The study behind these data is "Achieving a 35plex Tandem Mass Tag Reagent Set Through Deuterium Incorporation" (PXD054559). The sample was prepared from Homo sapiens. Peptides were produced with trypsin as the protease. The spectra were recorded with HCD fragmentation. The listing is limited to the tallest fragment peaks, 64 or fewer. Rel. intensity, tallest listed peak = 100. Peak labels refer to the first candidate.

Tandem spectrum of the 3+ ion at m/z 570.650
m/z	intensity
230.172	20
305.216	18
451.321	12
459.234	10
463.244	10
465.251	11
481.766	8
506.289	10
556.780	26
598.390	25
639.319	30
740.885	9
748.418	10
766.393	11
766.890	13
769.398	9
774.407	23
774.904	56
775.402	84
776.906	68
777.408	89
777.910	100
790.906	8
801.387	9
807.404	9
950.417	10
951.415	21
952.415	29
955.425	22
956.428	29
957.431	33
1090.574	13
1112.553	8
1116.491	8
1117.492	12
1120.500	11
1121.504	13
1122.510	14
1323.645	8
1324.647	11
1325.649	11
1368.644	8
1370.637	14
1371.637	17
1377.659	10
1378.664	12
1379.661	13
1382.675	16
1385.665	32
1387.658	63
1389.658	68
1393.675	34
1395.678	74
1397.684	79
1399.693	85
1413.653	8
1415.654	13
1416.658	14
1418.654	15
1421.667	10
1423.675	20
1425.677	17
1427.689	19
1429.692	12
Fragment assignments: 451.321 -> y1, 598.390 -> y2, 481.766 -> y5^2+, 506.289 -> b2, 748.418 -> b4, 1112.553 -> b7, 305.216 -> cleaved tag
Assignment: (+304.21)-SNLENIDFK(+304.21) + a sodium ion in place of a proton (+21.982 Da) (site open) (confidence 0.35) or something unlisted (confidence 0.65)